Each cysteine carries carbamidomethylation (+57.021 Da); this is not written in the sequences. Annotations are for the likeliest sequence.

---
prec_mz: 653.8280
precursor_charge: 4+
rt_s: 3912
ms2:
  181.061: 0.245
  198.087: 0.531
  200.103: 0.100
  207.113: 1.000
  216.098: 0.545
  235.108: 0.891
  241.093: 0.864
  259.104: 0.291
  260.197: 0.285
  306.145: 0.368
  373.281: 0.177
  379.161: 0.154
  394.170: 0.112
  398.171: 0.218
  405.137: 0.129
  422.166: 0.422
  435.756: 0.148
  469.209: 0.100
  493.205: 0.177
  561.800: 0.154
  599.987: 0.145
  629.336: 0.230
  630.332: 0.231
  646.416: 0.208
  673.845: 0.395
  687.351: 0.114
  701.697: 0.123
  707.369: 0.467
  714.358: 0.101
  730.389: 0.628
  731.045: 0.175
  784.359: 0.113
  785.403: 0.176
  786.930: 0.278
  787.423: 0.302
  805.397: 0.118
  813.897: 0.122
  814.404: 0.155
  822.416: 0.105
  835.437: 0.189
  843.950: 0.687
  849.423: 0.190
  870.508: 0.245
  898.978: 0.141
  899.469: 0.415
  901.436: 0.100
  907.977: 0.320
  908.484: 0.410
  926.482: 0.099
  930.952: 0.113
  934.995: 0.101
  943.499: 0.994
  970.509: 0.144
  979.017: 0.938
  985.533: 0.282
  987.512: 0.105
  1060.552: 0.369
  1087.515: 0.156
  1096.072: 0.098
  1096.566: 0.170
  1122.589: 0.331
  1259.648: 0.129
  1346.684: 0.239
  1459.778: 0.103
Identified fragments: 260.20 = y2 +LK | 373.28 = y3 +I | 646.42 = y6 +SSV | 870.51 = y8 +SH | 435.76 = y8++ | 985.53 = y9 +D | 1122.59 = y10 +H | 561.80 = y10++ | 1259.65 = y11 +H | 630.33 = y11++ | 1346.68 = y12 +S | 673.85 = y12++ | 1459.78 = y13 +L | 730.39 = y13++ | 786.93 = y14++ +L | 843.95 = y15++ +N | 907.98 = y16++ +Q | 943.50 = y17++ +A | 629.34 = y17+++ | 979.02 = y18++ +A | 1060.55 = y19++ +Y | 707.37 = y19+++ | 1096.07 = y20++ +A | 731.05 = y20+++ | 785.40 = y21+++ +Y | 259.10 = b2 +[+43.0058]-SQ | 422.17 = b3 +Y | 493.21 = b4 +A | 835.44 = y15-NH3++ | 898.98 = y16-H2O++ | 899.47 = y16-NH3++ | 935.00 = y17-NH3++ | 970.51 = y18-NH3++ | 241.09 = b2-H2O | 405.14 = b3-NH3 | 394.17 = a3 | 200.10 = internal-AQ | 207.11 = internal-YA-CO | 235.11 = internal-YA | 306.15 = internal-AYA | 398.17 = internal-YAY | 469.21 = internal-YAYA | 908.48 = y16++ isotope | 1096.57 = y20++ isotope
First choice: [+43.0058]-SQYAYAAQNLLSHHDSHSSVILK
Posterior probability: 99%
Alternatives: none
PTMs: carbamylation on the N-terminus; Chemical formula: C114H174N34O37; Monoisotopic mass: 2611.2779 Da; Error: +1.9 ppm; Matched intensity: 80%; Source protein: Cyclin-T1 (CCNT1, O60563); Position in protein: 416-438; Taxon: Homo sapiens; Precursor neutral mass: 2611.283 Da; Stretches of unproven order: S1-Q2, S16-H17, S18-V20, L22-K23

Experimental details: The sample analysed here came from Homo sapiens. Recorded for this sample: strain: U2OS; treatment: hydroxyurea; time: 24 h; extract: His10-SUMO-2 conjugate purification (denaturing). The sample was digested using trypsin. Ion dissociation was performed by HCD.